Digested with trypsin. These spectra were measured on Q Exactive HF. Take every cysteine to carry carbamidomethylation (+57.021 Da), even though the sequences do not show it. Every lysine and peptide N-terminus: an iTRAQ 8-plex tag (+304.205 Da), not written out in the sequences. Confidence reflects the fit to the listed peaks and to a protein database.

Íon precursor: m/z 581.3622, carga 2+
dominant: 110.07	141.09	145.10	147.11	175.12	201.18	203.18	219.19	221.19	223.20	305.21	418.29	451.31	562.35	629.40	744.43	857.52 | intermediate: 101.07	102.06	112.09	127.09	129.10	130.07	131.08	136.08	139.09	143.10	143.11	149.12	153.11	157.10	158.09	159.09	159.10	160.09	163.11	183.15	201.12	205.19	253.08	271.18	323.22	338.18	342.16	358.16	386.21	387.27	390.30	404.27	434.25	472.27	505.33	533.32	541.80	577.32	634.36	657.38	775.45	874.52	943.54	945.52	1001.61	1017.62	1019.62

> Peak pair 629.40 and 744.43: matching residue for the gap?
With a residue mass of 115.03, aspartate (D) matches the gap of 115.03.

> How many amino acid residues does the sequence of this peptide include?
7 residues long.

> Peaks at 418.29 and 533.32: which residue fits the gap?
Subtraction gives 115.03, which matches the residue mass of aspartate (D) (115.03).

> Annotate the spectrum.
m/z 175.12: y1 +R
m/z 387.27: y3 +VI
m/z 629.40: y5 +IE
m/z 744.43: y6 +D
m/z 418.29: b1 +I
m/z 533.32: b2 +D
m/z 775.45: b4 +IE
m/z 874.52: b5 +V
m/z 158.09: y1-17
m/z 271.18: y2-17
m/z 390.30: a1
m/z 505.33: a2
m/z 102.06: immonium E
m/z 112.09: immonium R-17

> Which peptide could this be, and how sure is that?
{"IDIEVIR": "85%", "LDLEVLR": "5%"}
The sequence fits with Ile and with Leu.

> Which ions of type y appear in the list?
y1, y3, y5 and y6.